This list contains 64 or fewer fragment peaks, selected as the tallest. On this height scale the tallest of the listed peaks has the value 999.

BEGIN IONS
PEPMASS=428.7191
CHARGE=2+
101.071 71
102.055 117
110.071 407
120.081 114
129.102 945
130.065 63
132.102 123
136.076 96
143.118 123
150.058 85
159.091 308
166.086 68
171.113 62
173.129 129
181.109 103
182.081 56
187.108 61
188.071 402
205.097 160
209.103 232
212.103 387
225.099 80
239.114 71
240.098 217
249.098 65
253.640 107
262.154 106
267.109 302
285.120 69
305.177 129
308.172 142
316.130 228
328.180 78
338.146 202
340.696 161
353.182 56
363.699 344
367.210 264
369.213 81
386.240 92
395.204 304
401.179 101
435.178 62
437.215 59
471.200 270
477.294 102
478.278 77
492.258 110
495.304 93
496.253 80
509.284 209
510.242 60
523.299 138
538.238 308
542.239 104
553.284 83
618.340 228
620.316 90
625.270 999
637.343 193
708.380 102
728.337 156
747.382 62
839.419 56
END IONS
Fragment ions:
ion	m/z
y1 +W	205.097
y3 +HE	471.200
y4 +A	542.239
y6 +SV	728.337
b4	386.240
b5 +H	523.299
b5++	262.154
y2-H2O	316.130
b4-NH3	369.213
b5-NH3++	253.640
a5	495.304
Imm-E	102.055
Imm-H	110.071
Imm-W	159.091
Peptide: KSVAHEW
Certainty: confident, 99%
Modified residues: none
Calculated mass: 855.4239 Da
Bonds covered: 5 of 6
Organism: Caenorhabditis elegans
Cleavage: one end was not made by the enzyme

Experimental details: Organism: Caenorhabditis elegans. The sample: strain: syp-4::ha(ie29); gfp::cosa-1(meIs8); genotype: HA-tagged SYP-4, GFP-tagged COSA-1; material: meiotic nuclei from germline; time: young adult (48 hours after L1); medium: peptone-enriched nematode growth medium with E. coli OP50; treatment: bait: anti-HA antibody (SYP-4::HA); extract: anti-HA immunoprecipitation, in-gel digestion. Protease used: chymotrypsin.